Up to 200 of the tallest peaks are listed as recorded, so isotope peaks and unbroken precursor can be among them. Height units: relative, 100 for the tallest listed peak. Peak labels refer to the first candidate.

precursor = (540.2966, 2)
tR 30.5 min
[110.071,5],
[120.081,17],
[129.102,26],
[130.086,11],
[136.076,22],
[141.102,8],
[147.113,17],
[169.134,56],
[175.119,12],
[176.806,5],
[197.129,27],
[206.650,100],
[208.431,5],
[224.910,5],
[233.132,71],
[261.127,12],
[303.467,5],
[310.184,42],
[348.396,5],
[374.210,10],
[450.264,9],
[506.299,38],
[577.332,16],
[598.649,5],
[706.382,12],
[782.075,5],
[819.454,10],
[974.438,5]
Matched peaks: y1 +K (147.113), y4 +PVY (506.299), y5 +A (577.332), y6 +E (706.382), y7 +L (819.454), b2 +M[Oxidation]L (261.127), b3 +L (374.210), y1-H2O (129.102), y1-NH3 (130.086), b2-CH4SO (197.129), a2 (233.132), imm(Y) (136.076)
What it could be:
1. M[Oxidation]LLEAPVYK, probability 0.99
PTMs: oxidation on M1
Elemental formula: C50H82N10O14S
Calculated monoisotopic mass: 1078.5733 Da
Mass error: +5.0 ppm
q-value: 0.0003
Source protein: Mannosyl-3-phosphoglycerate synthase (mngA, Q8U380)
Protein positions: 1-9
Species: Pyrococcus furiosus
Neutral mass: 1078.579 Da

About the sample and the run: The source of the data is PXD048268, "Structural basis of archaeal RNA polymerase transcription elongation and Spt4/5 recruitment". Source organism: Pyrococcus furiosus. Structure-function study of archaeal RNA polymerase and Spt4/5 in Pyrococcus furiosus. Affinity purification-mass spectrometry compared His-tagged RNA polymerase (rpoD-tagged strain) pulldowns with a His-tag-only control strain to identify interacting proteins, four replicates each. Recorded for this sample: strain: HisOnly; material: His-tag affinity eluate from cell lysate; genotype: plasmid expressing 6xHis-tag only; treatment: pulldown bait: His-tag only (control); time: 12 hours growth; medium: half-strength SME with yeast extract, peptone, pyruvate; setting: 95 °C, anaerobic. The proteins were cleaved with trypsin. Data acquired on Q Exactive HF.